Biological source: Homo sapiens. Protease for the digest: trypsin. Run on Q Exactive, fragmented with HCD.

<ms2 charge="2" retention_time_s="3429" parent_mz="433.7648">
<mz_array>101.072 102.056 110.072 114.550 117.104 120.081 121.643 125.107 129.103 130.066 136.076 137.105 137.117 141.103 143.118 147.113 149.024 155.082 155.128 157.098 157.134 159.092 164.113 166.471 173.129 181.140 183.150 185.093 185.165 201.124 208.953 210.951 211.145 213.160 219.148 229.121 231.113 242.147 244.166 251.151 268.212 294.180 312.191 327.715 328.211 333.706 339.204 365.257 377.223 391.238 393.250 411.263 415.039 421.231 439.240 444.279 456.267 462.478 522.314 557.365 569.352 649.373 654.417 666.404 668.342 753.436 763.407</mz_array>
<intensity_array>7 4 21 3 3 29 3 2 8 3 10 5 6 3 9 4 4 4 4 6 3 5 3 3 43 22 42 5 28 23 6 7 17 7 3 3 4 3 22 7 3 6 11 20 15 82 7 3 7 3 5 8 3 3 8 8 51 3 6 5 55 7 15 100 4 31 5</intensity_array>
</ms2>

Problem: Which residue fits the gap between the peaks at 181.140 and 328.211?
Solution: Gap: 147.071 | Match: phenylalanine (F) | Residue mass: 147.068

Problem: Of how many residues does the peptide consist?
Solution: 7 amino acid residues.

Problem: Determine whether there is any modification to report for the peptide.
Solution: Modified: yes (a heavy SILAC label on R7).

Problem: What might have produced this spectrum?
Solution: ISPLQFR(+6) (98%)

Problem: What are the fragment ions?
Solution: 101.07 (Imm-Q); 120.08 (Imm-F); 157.10 (int(SP-28)); 164.11 (y1-17); 173.13 (a2); 181.14 (y1); 183.15 (int(PL-28)); 185.09 (int(SP)); 201.12 (b2); 211.15 (int(PL)); 328.21 (y2); 333.71 (y5^2); 339.20 (int(PLQ)); 377.22 (y6^2); 393.25 (b4-18); 411.26 (b4); 439.24 (y3-17); 456.27 (y3); 569.35 (y4); 649.37 (y5-17); 666.40 (y5); 753.44 (y6)

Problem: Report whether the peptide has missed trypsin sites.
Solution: Zero.

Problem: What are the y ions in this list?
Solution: y1, y2, y3, y4, y5 and y6.

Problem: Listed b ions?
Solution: b2 and b4.

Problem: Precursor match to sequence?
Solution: +3.8 ppm, based on a calculated m/z of 433.7631.